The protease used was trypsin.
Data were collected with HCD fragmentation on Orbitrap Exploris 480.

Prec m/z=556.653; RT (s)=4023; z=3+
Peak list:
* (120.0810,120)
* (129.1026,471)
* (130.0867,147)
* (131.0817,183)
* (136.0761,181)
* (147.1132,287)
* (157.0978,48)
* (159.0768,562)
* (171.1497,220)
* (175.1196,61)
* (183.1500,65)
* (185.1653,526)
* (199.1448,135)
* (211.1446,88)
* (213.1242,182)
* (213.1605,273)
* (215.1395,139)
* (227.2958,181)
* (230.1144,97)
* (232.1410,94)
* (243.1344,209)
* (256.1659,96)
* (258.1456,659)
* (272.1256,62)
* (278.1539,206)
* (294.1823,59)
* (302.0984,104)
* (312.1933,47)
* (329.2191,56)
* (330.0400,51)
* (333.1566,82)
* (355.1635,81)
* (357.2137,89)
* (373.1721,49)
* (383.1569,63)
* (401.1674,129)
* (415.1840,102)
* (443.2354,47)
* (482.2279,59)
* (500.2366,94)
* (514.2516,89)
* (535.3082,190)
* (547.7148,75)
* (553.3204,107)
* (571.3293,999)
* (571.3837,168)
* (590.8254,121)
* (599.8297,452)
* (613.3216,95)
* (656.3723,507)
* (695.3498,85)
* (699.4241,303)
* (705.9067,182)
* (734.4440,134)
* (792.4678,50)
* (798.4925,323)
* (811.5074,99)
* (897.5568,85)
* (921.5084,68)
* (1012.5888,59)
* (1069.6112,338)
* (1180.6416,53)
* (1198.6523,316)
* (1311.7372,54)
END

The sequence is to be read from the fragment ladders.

The precursor, m/z 556.653 with charge state 3+, has neutral mass 1666.937 Da.

Reading from the C-terminal end, the y series starts at water plus a proton (19.018):
y1 147.1132: +128.0954 = K
y2 278.1539: +131.0407 = M
y ion 571.3293: +293.1754 = a gap, perhaps H + R
y ion 699.4241: +128.0948 = K
y ion 798.4925: +99.0684 = V
y ion 897.5568: +99.0643 = V
y ion 1012.5888: +115.0320 = D
y ion 1069.6112: +57.0224 = G
y ion 1198.6523: +129.0411 = E
y ion 1311.7372: +113.0849 = L/I
Difference between MH+ and the last y ion: 356.21 = an unassigned stretch

b ions read from the N-terminal end; the starting point is a proton (1.007):
b2 159.0768: +158.0695 = a gap, perhaps A + S, or G + T
b3 258.1456: +99.0688 = V
b4 357.2137: +99.0681 = V

Reading, N- to C-terminus: [158.0695]VVLEGDVVK[293.1754]MK (unresolved stretches are given as masses). Any L could be I.

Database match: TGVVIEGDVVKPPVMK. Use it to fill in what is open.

TG accounts for the 158.0695 gap (calc. 158.069).
PPV accounts for the 293.1754 gap (calc. 293.174).
Whole peptide: calculated 1666.933 Da, measured 1666.937.

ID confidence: 99%
Fragment matches: {"147.11": "y1+", "278.15": "y2+", "571.33": "y5+", "699.42": "y6+", "798.49": "y7+", "897.56": "y8+", "1012.59": "y9+", "1069.61": "y10+", "535.31": "y10++", "1198.65": "y11+", "599.83": "y11++", "1311.74": "y12+", "705.91": "y13++", "159.08": "b2+", "258.15": "b3+", "357.21": "b4+", "129.10": "y1-H2O+", "130.09": "y1-NH3+", "1180.64": "y11-H2O+", "590.83": "y11-H2O++", "131.08": "a2+", "329.22": "a4+", "157.10": "int(GV)", "171.15": "int(VV-CO)", "185.17": "int(VI-CO)", "199.14": "int(VV)", "213.16": "int(VI)", "215.14": "int(IE-CO)", "243.13": "int(IE)", "256.17": "int(GVV)", "272.13": "int(GDV)", "294.18": "int(PPV)", "302.10": "int(EGD)", "401.17": "int(EGDV)", "415.18": "int(IEGD)"}